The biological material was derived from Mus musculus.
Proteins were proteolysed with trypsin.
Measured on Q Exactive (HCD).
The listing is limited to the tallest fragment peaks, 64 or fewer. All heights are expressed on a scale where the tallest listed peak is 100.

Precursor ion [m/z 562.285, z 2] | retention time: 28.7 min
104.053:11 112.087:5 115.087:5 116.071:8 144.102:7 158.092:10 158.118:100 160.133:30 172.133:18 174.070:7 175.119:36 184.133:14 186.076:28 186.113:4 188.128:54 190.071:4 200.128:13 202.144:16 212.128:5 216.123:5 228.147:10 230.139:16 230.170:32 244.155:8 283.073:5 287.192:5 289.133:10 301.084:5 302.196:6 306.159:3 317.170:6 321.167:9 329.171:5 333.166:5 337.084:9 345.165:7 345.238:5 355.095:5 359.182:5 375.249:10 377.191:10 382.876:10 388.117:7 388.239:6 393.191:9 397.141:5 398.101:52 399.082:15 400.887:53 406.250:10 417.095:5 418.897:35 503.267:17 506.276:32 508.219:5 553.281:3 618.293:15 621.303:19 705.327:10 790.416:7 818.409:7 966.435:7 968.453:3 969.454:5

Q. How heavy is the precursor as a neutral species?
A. Computed: 1122.555 Da. Method: (m/z − 1.00728) × 2.

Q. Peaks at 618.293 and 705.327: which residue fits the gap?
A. Gap: 87.034 | Match: serine (S) | Residue mass: 87.032

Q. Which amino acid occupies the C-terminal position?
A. Arginine (R).

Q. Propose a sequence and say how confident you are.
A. (tmt)-GTN(deam)DSLMR (99%)

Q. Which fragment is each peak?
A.
175.119: y1
506.276: y4
230.170: cleaved tag
621.303: y5
503.267: b3
618.293: b4
104.053: immonium M
705.327: b5
289.133: y2-NH3
158.092: y1-NH3
818.409: b6
790.416: a6
388.239: b2
112.087: immonium R-NH3
287.192: b1
553.281: precursor-H2O(2+)
306.159: y2